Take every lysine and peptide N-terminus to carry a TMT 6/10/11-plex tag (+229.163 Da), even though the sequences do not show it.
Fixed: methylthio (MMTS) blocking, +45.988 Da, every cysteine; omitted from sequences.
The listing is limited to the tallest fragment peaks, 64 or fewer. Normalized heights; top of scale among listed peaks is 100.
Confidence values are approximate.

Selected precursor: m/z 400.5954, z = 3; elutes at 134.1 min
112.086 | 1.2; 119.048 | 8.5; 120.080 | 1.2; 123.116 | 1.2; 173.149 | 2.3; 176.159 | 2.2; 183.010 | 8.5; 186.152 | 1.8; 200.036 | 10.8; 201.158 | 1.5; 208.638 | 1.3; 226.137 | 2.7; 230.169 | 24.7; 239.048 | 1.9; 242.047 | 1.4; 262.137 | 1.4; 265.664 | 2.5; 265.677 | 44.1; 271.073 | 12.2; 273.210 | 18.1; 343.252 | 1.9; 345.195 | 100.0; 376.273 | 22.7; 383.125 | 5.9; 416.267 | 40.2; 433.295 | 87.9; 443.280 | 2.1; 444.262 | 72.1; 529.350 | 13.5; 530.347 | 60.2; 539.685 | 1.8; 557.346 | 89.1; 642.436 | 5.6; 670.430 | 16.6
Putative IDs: {"DVLIPGK": "99%"}
Formula: C50[13C]8H100N10[15N]2O14
Theoretical neutral mass: 1198.7691 Da
Error: -3.9 ppm
Share of listed intensity explained: 86%
Backbone bonds with an ion: 6 of 6
Observed mass: 1198.764 Da
Order taken from the database: none
Peak annotations:
376.273,y1 +K
433.295,y2 +G
530.347,y3 +P
265.677,y3^2+
345.195,b1 +D
444.262,b2 +V
557.346,b3 +L
670.430,b4 +I
208.638,y2-NH3^2+
416.267,a2
529.350,a3
642.436,a4
230.169,cleaved tag

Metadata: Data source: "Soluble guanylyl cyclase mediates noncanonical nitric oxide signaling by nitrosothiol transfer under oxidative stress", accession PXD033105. Species in the dataset: Mus musculus and Rattus norvegicus. The peptides result from digestion with trypsin. The measurements were made on Q Exactive HF.